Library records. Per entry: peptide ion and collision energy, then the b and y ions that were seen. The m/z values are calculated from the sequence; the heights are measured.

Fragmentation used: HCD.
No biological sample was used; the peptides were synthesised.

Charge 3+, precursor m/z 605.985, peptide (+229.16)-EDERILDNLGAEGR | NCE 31
-----
232.140 312 [y2],
380.195 62 [b4 2+],
474.240 687 [b2],
489.242 125 [y5],
550.793 624 [b7 2+],
607.336 62 [y11 2+],
607.814 62 [b8 2+],
671.857 999 [y12 2+],
692.867 62 [b10 2+],
716.369 312 [y7],
728.386 125 [b11 2+],
792.907 375 [b12 2+],
821.418 62 [b13 2+]
-----

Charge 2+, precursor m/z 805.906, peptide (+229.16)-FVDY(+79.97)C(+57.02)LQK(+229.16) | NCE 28
-----
376.276 789 [y1],
377.239 719 [b1],
476.307 559 [b2],
504.334 350 [y2],
591.334 999 [b3],
617.418 130 [y3],
834.364 80 [b4],
994.394 90 [b5],
1020.479 579 [y5],
1107.478 140 [b6],
1135.506 260 [y6],
1234.574 240 [y7]
-----

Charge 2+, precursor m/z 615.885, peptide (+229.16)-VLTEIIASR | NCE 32
-----
175.119 619 [y1],
262.151 60 [y2],
329.239 779 [b1],
333.188 80 [y3],
442.323 300 [b2],
446.272 70 [y4],
543.370 150 [b3],
559.356 360 [y5],
672.413 669 [b4],
688.399 120 [y6],
785.497 919 [b5],
789.446 460 [y7],
898.581 500 [b6],
902.531 999 [y8],
969.618 350 [b7],
1056.650 270 [b8]
-----

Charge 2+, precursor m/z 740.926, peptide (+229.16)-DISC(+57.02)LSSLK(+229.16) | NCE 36
-----
345.197 999 [b1],
376.276 779 [y1],
458.281 420 [b2],
489.360 210 [y2],
545.313 280 [b3],
576.392 340 [y3],
663.424 599 [y4],
705.344 400 [b4],
776.508 240 [y5],
818.428 330 [b5],
905.460 300 [b6],
936.539 240 [y6],
992.492 230 [b7],
1023.571 559 [y7],
1105.576 210 [b8],
1136.655 320 [y8]
-----

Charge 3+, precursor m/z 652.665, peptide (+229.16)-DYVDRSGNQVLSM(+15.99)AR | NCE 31
-----
175.119 666 [y1],
345.197 500 [b1],
439.732 500 [b5 2+],
480.223 166 [y4],
508.260 166 [b2],
568.780 166 [b8 2+],
593.308 500 [y5],
607.329 333 [b3],
617.820 833 [y11 2+],
632.810 666 [b9 2+],
682.344 833 [b10 2+],
692.376 333 [y6],
722.356 999 [b4],
724.867 333 [y13 2+],
738.886 833 [b11 2+],
782.402 666 [b12 2+],
806.399 500 [y14 2+],
855.920 500 [b13 2+],
891.438 333 [b14 2+],
1078.531 166 [y10]
-----

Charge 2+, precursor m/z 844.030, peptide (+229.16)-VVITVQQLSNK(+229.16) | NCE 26
-----
329.239 949 [b1],
376.276 330 [y1],
428.307 999 [b2],
490.319 270 [y2],
541.391 939 [b3],
577.351 649 [y3],
642.439 529 [b4],
679.914 40 [y10 2+],
690.435 440 [y4],
741.507 569 [b5],
818.493 400 [y5],
869.566 410 [b6],
946.552 839 [y6],
997.624 350 [b7],
1045.620 430 [y7],
1110.708 340 [b8],
1146.668 989 [y8],
1197.740 130 [b9],
1259.752 599 [y9],
1311.783 120 [b10],
1358.820 779 [y10]
-----

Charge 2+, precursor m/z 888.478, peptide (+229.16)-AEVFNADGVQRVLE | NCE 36
-----
261.145 40 [y2],
301.207 260 [b1],
430.250 629 [b2],
516.314 30 [y4],
529.318 370 [b3],
644.373 50 [y5],
676.387 260 [b4],
708.875 150 [b11 2+],
758.409 170 [b12 2+],
790.430 180 [b5],
800.462 999 [y7],
814.952 50 [b13 2+],
861.467 60 [b6],
915.489 60 [y8],
976.494 340 [b7],
986.527 70 [y9],
1033.515 130 [b8],
1100.569 90 [y10],
1132.584 90 [b9],
1247.638 100 [y11],
1346.706 70 [y12],
1475.749 40 [y13]
-----

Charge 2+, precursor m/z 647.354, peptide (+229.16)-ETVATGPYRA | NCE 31
-----
359.213 599 [b1],
460.260 270 [b2],
506.272 110 [y4],
559.329 410 [b3],
563.294 300 [y5],
602.830 909 [b9 2+],
630.366 769 [b4],
664.341 300 [y6],
731.414 500 [b5],
735.378 539 [y7],
788.435 999 [b6],
834.447 330 [y8],
935.495 789 [y9],
1048.551 250 [b8]
-----

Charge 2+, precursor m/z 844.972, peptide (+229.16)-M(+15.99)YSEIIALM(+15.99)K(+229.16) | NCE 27
-----
376.276 999 [y1],
377.206 859 [b1],
523.311 519 [y2],
540.269 350 [b2],
627.301 180 [b3],
636.395 420 [y3],
707.432 739 [y4],
756.344 360 [b4],
820.516 470 [y5],
869.428 400 [b5],
933.600 210 [y6],
982.512 300 [b6],
1053.549 200 [b7],
1062.643 90 [y7],
1149.675 160 [y8],
1166.633 170 [b8],
1312.738 170 [y9],
1313.668 90 [b9]
-----

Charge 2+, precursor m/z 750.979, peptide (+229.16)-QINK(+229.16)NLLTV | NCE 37
-----
219.134 60 [y2],
358.229 390 [b1],
471.313 140 [b2],
471.810 120 [b4 2+],
528.832 779 [b5 2+],
572.369 90 [y8 2+],
585.374 999 [b6 2+],
641.916 699 [b7 2+],
692.440 210 [b8 2+],
916.603 50 [y6],
942.614 10 [b4],
1030.646 70 [y7],
1056.657 30 [b5],
1143.730 70 [y8]
-----

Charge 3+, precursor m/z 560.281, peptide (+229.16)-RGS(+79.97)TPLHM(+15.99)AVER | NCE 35
-----
175.119 999 [y1],
222.150 60 [b2 2+],
304.162 90 [y2],
305.649 150 [b3 2+],
356.173 150 [b4 2+],
379.684 370 [y6 2+],
386.271 60 [b1],
403.230 130 [y3],
461.241 210 [b6 2+],
474.267 609 [y4],
484.753 190 [y8 2+],
529.771 320 [b7 2+],
535.277 50 [y9 2+],
603.289 160 [b8 2+],
621.302 280 [y5],
638.807 80 [b9 2+],
688.341 40 [b10 2+],
711.339 60 [b4],
752.863 50 [b11 2+],
758.361 200 [y6],
921.476 60 [b6],
968.498 180 [y8],
1069.546 30 [y9]
-----

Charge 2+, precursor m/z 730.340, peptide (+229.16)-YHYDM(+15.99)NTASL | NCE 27
-----
132.102 26 [y1],
219.134 128 [y2],
290.171 26 [y3],
391.219 26 [y4],
393.234 38 [b1],
478.213 115 [b5 2+],
530.292 128 [b2],
535.234 448 [b6 2+],
585.758 999 [b7 2+],
621.277 704 [b8 2+],
664.793 551 [b9 2+],
693.356 115 [b3],
808.383 128 [b4],
955.418 64 [b5],
1069.461 64 [b6],
1170.509 38 [b7],
1241.546 38 [b8]
-----

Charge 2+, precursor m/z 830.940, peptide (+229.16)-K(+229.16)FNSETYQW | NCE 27
-----
205.097 20 [y1],
333.156 70 [y2],
468.289 30 [b4 2+],
496.219 10 [y3],
532.811 130 [b5 2+],
583.335 290 [b6 2+],
587.428 50 [b1],
664.866 400 [b7 2+],
728.895 999 [b8 2+],
734.497 20 [b2],
848.539 40 [b3],
935.571 30 [b4],
1064.614 110 [b5],
1165.662 140 [b6],
1328.725 200 [b7],
1456.784 40 [b8]
-----

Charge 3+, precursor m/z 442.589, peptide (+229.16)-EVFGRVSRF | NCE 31
-----
166.086 130 [y1],
322.187 40 [y2],
359.213 470 [b1],
409.219 270 [y3],
409.740 240 [b5 2+],
434.743 50 [y7 2+],
458.281 999 [b2],
484.277 270 [y8 2+],
502.790 150 [b7 2+],
508.288 440 [y4],
605.350 250 [b3],
662.371 180 [b4]
-----